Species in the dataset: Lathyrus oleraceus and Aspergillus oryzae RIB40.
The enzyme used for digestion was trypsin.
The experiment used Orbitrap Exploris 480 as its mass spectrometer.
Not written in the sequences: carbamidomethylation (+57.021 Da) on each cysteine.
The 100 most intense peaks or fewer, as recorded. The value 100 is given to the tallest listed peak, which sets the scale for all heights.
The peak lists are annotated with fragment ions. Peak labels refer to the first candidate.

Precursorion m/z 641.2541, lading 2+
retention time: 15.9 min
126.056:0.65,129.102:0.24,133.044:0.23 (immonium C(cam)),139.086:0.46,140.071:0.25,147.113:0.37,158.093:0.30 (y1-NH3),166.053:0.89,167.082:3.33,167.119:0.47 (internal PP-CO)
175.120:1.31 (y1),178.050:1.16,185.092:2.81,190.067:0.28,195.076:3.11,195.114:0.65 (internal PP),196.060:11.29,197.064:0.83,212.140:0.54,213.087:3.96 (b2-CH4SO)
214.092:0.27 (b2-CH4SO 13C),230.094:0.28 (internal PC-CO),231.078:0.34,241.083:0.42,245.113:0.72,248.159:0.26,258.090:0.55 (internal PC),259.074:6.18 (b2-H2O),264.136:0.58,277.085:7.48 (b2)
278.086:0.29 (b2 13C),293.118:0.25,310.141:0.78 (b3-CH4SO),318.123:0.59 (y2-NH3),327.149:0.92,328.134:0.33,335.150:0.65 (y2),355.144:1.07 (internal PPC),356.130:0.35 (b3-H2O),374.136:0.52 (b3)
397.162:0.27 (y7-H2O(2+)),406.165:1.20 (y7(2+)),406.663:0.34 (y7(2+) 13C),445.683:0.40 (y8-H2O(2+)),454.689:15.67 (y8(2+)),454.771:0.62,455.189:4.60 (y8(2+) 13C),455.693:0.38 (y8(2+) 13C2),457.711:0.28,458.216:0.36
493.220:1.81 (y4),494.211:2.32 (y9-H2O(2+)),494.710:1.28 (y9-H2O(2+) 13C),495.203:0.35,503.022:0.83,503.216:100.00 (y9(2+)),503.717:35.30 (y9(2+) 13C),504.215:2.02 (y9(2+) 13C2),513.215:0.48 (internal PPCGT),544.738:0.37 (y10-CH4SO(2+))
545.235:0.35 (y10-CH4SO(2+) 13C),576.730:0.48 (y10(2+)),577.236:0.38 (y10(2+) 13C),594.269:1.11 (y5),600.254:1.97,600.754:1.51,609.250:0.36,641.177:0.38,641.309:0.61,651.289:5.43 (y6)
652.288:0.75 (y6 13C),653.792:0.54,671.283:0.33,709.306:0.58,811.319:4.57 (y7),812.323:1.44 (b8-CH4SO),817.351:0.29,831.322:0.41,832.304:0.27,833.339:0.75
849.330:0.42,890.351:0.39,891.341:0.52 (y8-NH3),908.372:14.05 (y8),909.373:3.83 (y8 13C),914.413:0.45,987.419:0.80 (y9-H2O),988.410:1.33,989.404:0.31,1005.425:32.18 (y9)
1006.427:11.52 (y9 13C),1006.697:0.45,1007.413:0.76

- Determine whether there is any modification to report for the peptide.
  Reportable modification: yes; oxidation on M2.

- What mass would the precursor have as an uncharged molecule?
  In daltons, 1280.494, from (m/z − 1.00728) × 2.

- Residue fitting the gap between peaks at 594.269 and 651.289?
  Between the peaks lies a gap of 57.020, matching glycine (G), for which the residue mass is 57.021.

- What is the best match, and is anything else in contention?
  EM(+15.99)PPCGTSACR, 0.99